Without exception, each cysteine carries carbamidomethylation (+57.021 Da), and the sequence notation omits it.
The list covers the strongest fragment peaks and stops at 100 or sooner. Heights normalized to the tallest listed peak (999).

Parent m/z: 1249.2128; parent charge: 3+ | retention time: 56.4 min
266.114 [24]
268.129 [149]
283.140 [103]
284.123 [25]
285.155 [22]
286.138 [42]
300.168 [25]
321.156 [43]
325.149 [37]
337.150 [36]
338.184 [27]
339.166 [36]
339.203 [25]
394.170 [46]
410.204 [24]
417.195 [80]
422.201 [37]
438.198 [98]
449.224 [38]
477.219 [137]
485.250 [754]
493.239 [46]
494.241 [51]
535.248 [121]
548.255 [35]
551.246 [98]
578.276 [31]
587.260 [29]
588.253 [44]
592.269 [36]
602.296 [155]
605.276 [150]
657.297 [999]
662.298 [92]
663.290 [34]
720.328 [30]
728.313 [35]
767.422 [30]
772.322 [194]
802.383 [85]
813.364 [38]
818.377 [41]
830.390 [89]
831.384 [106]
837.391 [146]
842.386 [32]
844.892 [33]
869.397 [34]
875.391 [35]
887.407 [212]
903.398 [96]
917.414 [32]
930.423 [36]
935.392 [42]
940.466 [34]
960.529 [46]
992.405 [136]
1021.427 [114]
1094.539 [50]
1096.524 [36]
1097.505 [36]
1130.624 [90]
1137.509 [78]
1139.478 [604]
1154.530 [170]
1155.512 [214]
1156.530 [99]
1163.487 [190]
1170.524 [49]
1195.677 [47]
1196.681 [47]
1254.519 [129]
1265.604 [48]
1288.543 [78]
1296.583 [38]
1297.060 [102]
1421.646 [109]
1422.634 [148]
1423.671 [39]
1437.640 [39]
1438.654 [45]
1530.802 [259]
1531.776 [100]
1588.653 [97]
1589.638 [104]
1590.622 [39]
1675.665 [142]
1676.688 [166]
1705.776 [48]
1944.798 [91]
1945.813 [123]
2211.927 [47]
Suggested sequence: GPQGHQGPAGPP[+15.9949]GPP[+15.9949]GP[+15.9949]P[+15.9949]GPP[+15.9949]GVSGGGYDFGYDGDFYR
ID confidence: 0.60
Close rivals: GPQGHQGPAGP[+15.9949]P[+15.9949]GPP[+15.9949]GPP[+15.9949]GPP[+15.9949]GVSGGGYDFGYDGDFYR 0.05
Same sequence; the site is what is uncertain.
Neutral mass: 3744.617 Da
Explained peaks (best match): 266.11 = b3-17, 268.13 = internal GPP[+15.9949], 283.14 = b3, 284.12 = internal P[+15.9949]GP[+15.9949], 321.16 = y2-17, 325.15 = internal GPP[+15.9949]G, 338.18 = y2, 339.17 = internal AGPP[+15.9949], 438.20 = internal P[+15.9949]GPP[+15.9949]G, 449.22 = a5, 477.22 = b5, 485.25 = y3, 493.24 = internal PAGPP[+15.9949]G, 535.25 = internal PP[+15.9949]GPP[+15.9949]G, 548.26 = internal PQGHQ, 551.25 = internal P[+15.9949]GPP[+15.9949]GP[+15.9949], 587.26 = b6-18, 588.25 = b6-17, 605.28 = b6, 657.30 = y5, 662.30 = b7, 772.32 = y6, 813.36 = b9-17, 830.39 = b9, 869.40 = b10-18, 887.41 = b10, 935.39 = y7, 992.41 = y8, 1021.43 = y19^2, 1097.51 = b12, 1137.51 = b13-17, 1139.48 = y9, 1154.53 = b13, 1156.53 = b27-17^2, 1254.52 = y10, 1421.65 = b16, 1588.65 = y14, 1675.67 = y15, 1944.80 = y18, 1945.81 = y18 iso1, 2211.93 = y21

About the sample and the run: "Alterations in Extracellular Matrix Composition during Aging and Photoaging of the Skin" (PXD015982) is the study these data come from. Organism(s): Homo sapiens. The sample: material: skin, inner arm (sun-protected); extract: insoluble ECM fraction (CNBr digest). Proteins were digested with trypsin. The measurements were made on LTQ Orbitrap Velos.